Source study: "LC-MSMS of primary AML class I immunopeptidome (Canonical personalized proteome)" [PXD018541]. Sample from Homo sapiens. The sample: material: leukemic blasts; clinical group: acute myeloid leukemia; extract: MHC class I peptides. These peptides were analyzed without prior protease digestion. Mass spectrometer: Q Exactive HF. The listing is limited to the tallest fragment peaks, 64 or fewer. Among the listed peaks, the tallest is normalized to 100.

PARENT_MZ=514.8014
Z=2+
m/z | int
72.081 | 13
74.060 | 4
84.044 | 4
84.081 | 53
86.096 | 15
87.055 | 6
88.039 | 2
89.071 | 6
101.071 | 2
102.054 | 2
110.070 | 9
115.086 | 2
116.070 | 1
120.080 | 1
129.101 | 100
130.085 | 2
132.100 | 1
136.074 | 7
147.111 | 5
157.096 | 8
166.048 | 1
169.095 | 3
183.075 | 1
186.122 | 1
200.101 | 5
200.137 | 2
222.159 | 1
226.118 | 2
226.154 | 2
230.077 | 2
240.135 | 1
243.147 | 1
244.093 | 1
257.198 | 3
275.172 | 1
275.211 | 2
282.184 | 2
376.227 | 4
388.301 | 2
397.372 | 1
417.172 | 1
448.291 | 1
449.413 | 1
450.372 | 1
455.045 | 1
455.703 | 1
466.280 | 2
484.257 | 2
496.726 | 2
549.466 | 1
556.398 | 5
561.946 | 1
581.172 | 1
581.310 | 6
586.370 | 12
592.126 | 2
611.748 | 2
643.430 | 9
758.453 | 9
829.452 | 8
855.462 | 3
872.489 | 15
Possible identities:
1. GVNDSPALKK | 99%
Modifications: none | Molecular formula: C44H77N13O15 | Error: +21.4 ppm | Explained intensity: 69% | Backbone bonds with an ion: 7 of 9 | Measured neutral mass: 1027.588 Da | Residues whose order the peaks leave open: G1-V2, P6-A7
Assigned peaks: [(72.081, "immonium V"), (84.081, "immonium K-NH3"), (86.096, "immonium L/I"), (87.055, "immonium N"), (88.039, "immonium D"), (129.101, "a2"), (130.085, "y1-NH3"), (147.111, "y1"), (157.096, "b2"), (230.077, "internal ND"), (243.147, "a3"), (257.198, "y2-H2O"), (275.211, "y2"), (282.184, "internal PAL"), (388.301, "y3"), (556.398, "y5"), (643.430, "y6"), (758.453, "y7"), (855.462, "y8-NH3"), (872.489, "y8")]